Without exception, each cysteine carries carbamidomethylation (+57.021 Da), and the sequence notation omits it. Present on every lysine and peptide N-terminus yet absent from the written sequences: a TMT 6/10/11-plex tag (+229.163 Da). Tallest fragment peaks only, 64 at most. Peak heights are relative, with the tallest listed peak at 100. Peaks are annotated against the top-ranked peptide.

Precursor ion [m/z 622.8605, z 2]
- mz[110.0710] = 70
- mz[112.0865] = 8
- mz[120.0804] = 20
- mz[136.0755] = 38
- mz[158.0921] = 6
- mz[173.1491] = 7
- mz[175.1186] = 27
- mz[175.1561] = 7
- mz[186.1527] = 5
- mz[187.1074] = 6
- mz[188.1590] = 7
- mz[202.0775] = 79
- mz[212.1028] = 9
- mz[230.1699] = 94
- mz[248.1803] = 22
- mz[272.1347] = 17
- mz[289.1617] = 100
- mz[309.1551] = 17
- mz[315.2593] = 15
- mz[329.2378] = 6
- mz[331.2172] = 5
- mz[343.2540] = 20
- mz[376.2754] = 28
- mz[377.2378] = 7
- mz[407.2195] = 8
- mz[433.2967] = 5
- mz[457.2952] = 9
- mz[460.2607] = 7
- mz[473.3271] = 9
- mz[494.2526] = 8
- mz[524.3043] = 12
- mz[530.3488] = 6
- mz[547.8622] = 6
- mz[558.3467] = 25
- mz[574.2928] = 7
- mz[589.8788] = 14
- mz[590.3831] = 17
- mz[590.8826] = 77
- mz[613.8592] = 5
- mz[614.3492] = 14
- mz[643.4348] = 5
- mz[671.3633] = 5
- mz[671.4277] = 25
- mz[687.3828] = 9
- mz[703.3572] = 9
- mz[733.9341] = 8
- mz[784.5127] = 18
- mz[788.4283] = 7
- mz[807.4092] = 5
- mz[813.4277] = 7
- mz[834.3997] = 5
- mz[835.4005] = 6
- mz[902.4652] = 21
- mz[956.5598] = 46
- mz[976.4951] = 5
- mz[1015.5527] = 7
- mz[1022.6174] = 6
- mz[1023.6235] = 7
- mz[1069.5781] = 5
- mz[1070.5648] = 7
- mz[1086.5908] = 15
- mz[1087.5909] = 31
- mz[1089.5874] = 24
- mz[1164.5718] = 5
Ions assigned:
- 175.12: y1
- 289.16: y2
- 574.29: y5
- 687.38: y6
- 788.43: y7
- 902.47: y8
- 343.25: b1
- 457.30: b2
- 558.35: b3
- 671.43: b4
- 784.51: b5
- 956.56: b7
- 158.09: y1-NH3
- 272.13: y2-NH3
- 315.26: a1
- 530.35: a3
- 643.43: a4
- 613.86: p-H2O++
- 614.35: p-NH3++
- 112.09: R-NH3 immonium
- 230.17: whole tag
Interpretation: INTILGDNR
Assignment confidence: very high, 99%
Modifications: only the fixed ones
Calculated mass: 1243.7087 Da
Intensity explained: 43%
Bonds covered: 7 of 8
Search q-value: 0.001
Order not fixed by the main ion series: G6-D7

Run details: The sample was taken from Chryseobacterium sp. P567. Sample conditions: strain: WX1; material: cells; time: 24 h; medium: doxycycline degradation medium. Digest: trypsin. Mass spectrometer: Orbitrap Exploris 480. Fragmentation method: HCD.